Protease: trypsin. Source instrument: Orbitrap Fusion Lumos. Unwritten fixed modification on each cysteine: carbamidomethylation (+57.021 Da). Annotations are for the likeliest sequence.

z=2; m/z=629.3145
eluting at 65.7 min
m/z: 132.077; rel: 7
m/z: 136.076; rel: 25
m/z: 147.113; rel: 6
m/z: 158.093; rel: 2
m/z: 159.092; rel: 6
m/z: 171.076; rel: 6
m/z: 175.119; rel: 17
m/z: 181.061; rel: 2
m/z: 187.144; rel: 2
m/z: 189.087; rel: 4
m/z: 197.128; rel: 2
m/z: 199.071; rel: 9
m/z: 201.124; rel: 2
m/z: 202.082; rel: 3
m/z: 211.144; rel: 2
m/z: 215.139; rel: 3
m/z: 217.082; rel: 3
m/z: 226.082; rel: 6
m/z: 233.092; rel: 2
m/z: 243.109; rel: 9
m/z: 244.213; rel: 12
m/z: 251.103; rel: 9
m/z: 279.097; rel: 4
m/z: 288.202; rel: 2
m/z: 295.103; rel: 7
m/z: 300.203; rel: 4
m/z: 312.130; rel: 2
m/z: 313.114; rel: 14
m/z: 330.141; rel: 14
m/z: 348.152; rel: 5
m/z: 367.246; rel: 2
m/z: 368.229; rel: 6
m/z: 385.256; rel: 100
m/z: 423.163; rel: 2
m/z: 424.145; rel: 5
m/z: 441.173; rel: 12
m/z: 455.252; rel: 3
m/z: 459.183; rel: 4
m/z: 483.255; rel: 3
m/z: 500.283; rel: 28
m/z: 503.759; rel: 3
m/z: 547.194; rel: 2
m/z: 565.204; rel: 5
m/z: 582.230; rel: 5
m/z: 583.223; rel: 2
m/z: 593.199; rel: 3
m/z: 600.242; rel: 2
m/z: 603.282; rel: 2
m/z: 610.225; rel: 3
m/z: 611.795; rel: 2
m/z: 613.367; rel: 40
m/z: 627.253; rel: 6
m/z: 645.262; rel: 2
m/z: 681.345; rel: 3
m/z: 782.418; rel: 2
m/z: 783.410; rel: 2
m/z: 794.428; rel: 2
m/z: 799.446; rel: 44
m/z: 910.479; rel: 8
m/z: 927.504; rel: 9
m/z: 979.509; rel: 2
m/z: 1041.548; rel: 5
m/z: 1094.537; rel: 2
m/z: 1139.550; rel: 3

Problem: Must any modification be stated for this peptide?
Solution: The answer is no.

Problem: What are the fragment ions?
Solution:
y3 385.256
y6 799.446
y5 613.367
y4 500.283
y1 175.119
b3-H2O 313.114
SNQ internal 330.141
b4-H2O 441.173
b2-H2O 199.071
NQ internal 243.109
y7 927.504
y7-NH3 910.479
y3-NH3 368.229
b5-H2O 627.253
immonium W 159.092
y8 1041.548
a2 189.087
b4 459.183
y7-H2O^2+ 455.252
b2 217.082
SN internal 202.082
y4-NH3 483.255
b5 645.262
y3-H2O 367.246
y2 288.202
PL internal 211.144
y6-NH3 782.418
SNQ-H2O internal 312.130
y1-NH3 158.093

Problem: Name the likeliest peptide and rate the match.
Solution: ESNQWLDPLR
Assignment confidence: very strong
Other candidates: none in contention

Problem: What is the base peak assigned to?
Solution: Ion y3 is the peak at m/z 385.256: the last 3 residues (PLR), charge 1+.

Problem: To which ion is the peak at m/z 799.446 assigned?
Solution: The signal at m/z 799.446 corresponds to y6, namely the last 6 residues (WLDPLR), charge 1+.

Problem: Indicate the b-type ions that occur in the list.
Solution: b2, b4 and b5.